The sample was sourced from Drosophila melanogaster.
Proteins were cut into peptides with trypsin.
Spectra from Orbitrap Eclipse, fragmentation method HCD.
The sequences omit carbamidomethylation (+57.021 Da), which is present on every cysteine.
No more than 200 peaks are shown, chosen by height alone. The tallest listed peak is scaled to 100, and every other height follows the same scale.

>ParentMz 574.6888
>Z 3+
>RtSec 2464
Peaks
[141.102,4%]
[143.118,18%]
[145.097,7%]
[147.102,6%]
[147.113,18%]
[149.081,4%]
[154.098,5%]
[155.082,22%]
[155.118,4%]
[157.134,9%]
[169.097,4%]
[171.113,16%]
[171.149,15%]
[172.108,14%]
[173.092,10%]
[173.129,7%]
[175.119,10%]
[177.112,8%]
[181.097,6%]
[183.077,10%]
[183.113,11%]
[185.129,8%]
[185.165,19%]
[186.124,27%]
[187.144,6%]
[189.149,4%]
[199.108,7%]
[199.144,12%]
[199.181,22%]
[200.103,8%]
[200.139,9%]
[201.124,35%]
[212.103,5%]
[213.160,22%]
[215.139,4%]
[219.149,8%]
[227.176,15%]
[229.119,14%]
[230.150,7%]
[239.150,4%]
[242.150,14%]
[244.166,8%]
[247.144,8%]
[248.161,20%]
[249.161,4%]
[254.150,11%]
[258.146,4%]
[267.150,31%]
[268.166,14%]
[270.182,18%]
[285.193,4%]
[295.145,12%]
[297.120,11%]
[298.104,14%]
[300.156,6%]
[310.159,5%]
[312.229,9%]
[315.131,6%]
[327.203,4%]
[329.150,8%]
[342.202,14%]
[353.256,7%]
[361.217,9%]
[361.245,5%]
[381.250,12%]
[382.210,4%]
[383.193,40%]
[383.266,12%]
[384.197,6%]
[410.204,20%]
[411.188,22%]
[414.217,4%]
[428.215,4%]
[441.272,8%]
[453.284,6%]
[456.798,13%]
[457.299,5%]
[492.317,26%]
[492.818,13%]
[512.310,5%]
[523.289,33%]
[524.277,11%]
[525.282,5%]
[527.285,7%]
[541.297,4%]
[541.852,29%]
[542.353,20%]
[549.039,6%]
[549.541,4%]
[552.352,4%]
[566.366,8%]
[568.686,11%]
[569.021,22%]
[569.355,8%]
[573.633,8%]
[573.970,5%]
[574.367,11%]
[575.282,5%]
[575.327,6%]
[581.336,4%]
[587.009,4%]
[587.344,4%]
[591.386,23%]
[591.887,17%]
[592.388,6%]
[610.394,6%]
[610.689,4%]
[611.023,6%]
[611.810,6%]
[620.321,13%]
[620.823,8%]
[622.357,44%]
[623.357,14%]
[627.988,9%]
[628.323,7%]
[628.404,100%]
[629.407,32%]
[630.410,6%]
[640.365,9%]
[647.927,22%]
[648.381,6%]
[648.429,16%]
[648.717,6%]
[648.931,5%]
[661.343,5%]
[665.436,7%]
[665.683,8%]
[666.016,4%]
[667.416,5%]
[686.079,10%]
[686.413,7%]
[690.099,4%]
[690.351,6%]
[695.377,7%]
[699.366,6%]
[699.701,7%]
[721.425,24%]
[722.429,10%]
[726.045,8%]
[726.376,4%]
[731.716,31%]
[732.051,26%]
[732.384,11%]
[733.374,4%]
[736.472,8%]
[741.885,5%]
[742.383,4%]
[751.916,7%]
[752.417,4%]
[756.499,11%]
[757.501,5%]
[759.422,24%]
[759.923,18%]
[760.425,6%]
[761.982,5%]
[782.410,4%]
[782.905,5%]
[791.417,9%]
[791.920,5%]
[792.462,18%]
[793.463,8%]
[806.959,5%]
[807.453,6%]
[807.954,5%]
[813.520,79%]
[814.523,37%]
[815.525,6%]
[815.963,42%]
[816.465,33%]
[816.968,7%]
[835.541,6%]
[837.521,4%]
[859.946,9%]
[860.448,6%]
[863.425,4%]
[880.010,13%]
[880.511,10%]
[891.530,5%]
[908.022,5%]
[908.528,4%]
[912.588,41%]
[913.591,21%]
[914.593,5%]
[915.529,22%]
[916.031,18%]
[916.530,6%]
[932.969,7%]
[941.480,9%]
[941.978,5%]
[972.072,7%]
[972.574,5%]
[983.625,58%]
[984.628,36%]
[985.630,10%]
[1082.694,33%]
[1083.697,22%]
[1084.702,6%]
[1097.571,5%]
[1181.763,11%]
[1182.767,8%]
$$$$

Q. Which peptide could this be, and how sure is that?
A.
* QADIIVVAVGKPGLITK | 99%

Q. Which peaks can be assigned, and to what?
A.
mz,ion
628.404,y6
813.520,y8
983.625,y10
622.357,b6-H2O
912.588,y9
814.523,y8 isotope
984.628,y10 isotope
201.124,DI-CO internal
523.289,b5-H2O
1082.694,y11
629.407,y6 isotope
541.852,y11++
186.124,GK internal
492.317,y10++
721.425,b7-H2O
591.386,y12++
1083.697,y11 isotope
647.927,y13++
569.021,prec-H2O+++ isotope
199.181,II-CO internal
213.160,IV internal
155.082,PG internal
411.188,b4-NH3
913.591,y9 isotope
248.161,y2
542.353,y11++ isotope
410.204,b4-H2O
185.165,IV-CO internal
147.113,y1
270.182,VVA internal
143.118,VA-CO internal
792.462,b8-H2O
591.887,y12++ isotope
648.429,y13++ isotope
171.113,VA internal
227.176,II internal
171.149,VV-CO internal
623.357,b6-H2O isotope
172.108,a2
342.202,DII internal
298.104,b3-NH3
268.166,PGL internal
229.119,DI internal
456.798,y9++
492.818,y10++ isotope
199.144,VV internal
383.266,IVVA internal
381.250,PGLI internal
524.277,b5-NH3
1181.763,y12
756.499,y7
297.120,b3-H2O
568.686,prec-H2O+++
985.630,y10 2nd isotope
183.077,b2-NH3
722.429,b7-H2O isotope
640.365,b6
312.229,IVV internal
793.463,b8-H2O isotope
569.355,prec-H2O+++ 2nd isotope
441.272,DIIV internal
1182.767,y12 isotope
200.103,b2
230.150,y2-H2O
815.525,y8 2nd isotope
187.144,IT-CO internal
592.388,y12++ 2nd isotope
630.410,y6 2nd isotope
315.131,b3
300.156,ADI internal
610.394,y6-H2O
1084.702,y11 2nd isotope
457.299,y9++ isotope
648.931,y13++ 2nd isotope
361.245,y3
757.501,y7 isotope
914.593,y9 2nd isotope
525.282,b5-NH3 isotope
761.982,y15++
891.530,b9-H2O
215.139,IT internal
428.215,b4
285.193,VGK internal
541.297,b5
327.203,VAVG internal

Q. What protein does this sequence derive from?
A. Bifunctional methylenetetrahydrofolate dehydrogenase/cyclohydrolase, mitochondrial (Nmdmc, Q04448), residues 217 to 233.

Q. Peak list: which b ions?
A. b2, b3, b4, b5 and b6.

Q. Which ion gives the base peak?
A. The peak at m/z 628.404 is the ion y6, which here means the last 6 residues (PGLITK), charge 1+.